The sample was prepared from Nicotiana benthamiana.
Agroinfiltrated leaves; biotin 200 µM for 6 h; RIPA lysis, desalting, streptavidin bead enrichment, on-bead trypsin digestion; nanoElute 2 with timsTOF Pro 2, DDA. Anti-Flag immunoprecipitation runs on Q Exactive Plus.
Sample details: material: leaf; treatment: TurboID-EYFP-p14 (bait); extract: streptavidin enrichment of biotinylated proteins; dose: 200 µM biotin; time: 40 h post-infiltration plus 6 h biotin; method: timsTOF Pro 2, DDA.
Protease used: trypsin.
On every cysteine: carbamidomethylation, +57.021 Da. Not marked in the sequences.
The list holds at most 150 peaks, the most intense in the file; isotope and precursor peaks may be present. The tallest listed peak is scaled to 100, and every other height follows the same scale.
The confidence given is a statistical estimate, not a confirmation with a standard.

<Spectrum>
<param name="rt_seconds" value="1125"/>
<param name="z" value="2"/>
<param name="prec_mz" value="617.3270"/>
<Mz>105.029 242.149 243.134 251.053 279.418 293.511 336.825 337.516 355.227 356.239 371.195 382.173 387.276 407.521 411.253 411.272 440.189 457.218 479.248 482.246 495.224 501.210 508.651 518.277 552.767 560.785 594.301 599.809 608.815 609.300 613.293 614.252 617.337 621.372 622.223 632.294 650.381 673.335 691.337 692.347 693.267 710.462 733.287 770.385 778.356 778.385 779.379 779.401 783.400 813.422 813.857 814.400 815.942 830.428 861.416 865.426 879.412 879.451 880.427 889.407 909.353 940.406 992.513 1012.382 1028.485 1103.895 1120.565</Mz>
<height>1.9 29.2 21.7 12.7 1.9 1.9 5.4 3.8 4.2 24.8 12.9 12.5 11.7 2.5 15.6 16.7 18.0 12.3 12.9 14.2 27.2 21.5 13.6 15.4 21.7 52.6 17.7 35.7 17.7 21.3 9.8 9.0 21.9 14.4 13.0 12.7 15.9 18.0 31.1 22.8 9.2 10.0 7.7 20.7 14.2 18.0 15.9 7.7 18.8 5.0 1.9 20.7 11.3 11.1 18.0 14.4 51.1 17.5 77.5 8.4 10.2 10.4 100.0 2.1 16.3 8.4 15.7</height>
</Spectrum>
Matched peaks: 495.224 y4, 594.301 y5, 691.337 y6, 778.385 y7, 879.412 y8, 992.513 y9, 1120.565 y10, 560.785 y10 2+, 242.149 b2, 355.227 b3, 673.335 y6-H2O, 861.416 y8-H2O, 608.815 prec-NH3 2+
Call: LQLTSPVCTSK (confidence 99%)
Modified residues: only the fixed ones
Calculated mass: 1232.6435 Da
Precursor error: -3.3 ppm
Intensity explained: 34%
Backbone bonds with an ion: 7 of 10
Neutral mass: 1232.639 Da
Order not fixed by the main ion series: C8-K11